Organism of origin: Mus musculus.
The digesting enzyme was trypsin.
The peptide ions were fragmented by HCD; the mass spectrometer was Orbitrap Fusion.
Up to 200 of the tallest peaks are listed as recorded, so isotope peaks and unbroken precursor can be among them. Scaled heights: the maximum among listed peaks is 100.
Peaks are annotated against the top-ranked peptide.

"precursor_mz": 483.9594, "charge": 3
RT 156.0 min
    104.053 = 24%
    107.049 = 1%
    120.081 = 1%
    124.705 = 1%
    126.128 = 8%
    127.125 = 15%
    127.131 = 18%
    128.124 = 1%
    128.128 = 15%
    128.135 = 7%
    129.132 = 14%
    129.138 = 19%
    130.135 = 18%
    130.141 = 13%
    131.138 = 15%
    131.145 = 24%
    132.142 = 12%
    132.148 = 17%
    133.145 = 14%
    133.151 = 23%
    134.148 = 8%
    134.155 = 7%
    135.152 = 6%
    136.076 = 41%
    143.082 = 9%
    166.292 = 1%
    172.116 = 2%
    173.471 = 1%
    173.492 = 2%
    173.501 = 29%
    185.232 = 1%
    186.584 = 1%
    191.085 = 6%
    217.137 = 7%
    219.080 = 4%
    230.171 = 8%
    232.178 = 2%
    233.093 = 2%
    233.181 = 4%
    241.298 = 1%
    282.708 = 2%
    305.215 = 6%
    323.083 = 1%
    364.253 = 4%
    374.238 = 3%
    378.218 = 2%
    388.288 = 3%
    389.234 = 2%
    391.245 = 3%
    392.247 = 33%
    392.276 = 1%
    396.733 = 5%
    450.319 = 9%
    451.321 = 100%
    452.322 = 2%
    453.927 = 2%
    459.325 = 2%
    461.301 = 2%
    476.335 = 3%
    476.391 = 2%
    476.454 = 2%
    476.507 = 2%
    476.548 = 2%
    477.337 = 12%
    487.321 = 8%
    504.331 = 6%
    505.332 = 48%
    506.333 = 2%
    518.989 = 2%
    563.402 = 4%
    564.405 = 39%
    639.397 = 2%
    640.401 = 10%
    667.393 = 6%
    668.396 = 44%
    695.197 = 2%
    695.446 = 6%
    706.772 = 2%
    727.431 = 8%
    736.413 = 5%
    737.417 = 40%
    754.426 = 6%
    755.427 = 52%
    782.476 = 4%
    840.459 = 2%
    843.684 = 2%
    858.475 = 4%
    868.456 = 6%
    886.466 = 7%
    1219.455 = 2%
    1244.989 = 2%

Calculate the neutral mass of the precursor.
1448.856 Da = 3 × (m/z − 1.00728).

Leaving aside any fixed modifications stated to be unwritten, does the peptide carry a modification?
Yes. Reportable: a TMTpro tag on the N-terminus and a TMTpro tag on K7.

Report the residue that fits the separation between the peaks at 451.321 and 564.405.
Gap of 113.084 observed, consistent with residue mass 113.084 for leucine or isoleucine (L/I).

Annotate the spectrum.
imm(M) (104.053); reporter ion (126.128); reporter ion (127.125); reporter ion (127.131); reporter ion (128.124); reporter ion (128.128); reporter ion (128.135); reporter ion (129.132); reporter ion (129.138); reporter ion (130.135); reporter ion (130.141); reporter ion (131.138); reporter ion (131.145); reporter ion (132.142); reporter ion (132.148); reporter ion (133.145); reporter ion (133.151); reporter ion (134.148); reporter ion (134.155); reporter ion (135.152); imm(Y) (136.076); internal SM-CO (191.085); internal SM (219.080); y2²⁺ (282.708); intact tag (305.215); a1 (364.253); b1 (392.247); y1 (451.321); y1 13C (452.322); a2 (477.337); b2-H2O (487.321); b2 (505.332); b2 13C (506.333); y2 (564.405); a3 (640.401); b3 (668.396); y3 (695.446); a4 (727.431); b4-H2O (737.417); b4 (755.427); y4 (782.476); a5 (858.475); b5-H2O (868.456); b5 (886.466)

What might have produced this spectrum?
[TMTpro]-SLYSMIK[TMTpro] [99%]

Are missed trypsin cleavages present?
No missed sites.